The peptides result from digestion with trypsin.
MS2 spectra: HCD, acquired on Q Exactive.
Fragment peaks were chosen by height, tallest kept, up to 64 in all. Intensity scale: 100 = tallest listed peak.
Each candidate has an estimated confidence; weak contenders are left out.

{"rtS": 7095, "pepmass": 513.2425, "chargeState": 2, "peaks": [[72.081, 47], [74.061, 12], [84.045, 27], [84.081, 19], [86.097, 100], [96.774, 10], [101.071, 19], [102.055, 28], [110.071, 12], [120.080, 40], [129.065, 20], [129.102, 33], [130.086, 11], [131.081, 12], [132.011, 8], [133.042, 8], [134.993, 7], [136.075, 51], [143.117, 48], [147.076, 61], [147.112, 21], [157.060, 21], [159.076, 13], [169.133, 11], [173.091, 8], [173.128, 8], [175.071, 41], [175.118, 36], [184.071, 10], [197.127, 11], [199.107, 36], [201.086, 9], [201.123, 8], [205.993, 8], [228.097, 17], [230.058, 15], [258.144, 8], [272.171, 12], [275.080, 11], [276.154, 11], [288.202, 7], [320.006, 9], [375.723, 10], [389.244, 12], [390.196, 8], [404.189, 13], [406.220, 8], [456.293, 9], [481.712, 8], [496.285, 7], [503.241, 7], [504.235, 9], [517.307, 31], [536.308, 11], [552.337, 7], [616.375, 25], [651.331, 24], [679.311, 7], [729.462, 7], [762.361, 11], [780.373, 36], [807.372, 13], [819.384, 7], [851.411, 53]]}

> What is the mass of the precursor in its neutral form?
Taking the proton mass 1.00728 off the m/z and then multiplying by 2 gives 1024.470 Da.

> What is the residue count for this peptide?
9 residues.

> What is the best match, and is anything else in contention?
SSAEDFLEK, probability 99%

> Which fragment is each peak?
{"Imm-E-H2O": 84.045, "Imm-K-NH3": 84.081, "Imm-L/I": 86.097, "Imm-E": 102.055, "Imm-F": 120.080, "y1-H2O": 129.102, "y1-NH3": 130.086, "a2": 147.076, "y1": 147.112, "b2-H2O": 157.060, "b2": 175.071, "b3-H2O": 228.097, "y2-H2O": 258.144, "y2": 276.154, "precursor-H2O 2+": 504.235, "y4": 536.308, "y5": 651.331, "y6-H2O": 762.361, "y6": 780.373, "y7": 851.411}

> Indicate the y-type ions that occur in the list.
y1, y2, y4, y5, y6 and y7.

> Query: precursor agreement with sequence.
The calculated m/z equals 513.2429; accordingly, the error equals -0.8 ppm.

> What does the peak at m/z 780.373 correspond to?
The peak at m/z 780.373 is assigned to y6, which represents the last 6 residues (EDFLEK), charge 1+.

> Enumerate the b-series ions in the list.
b2.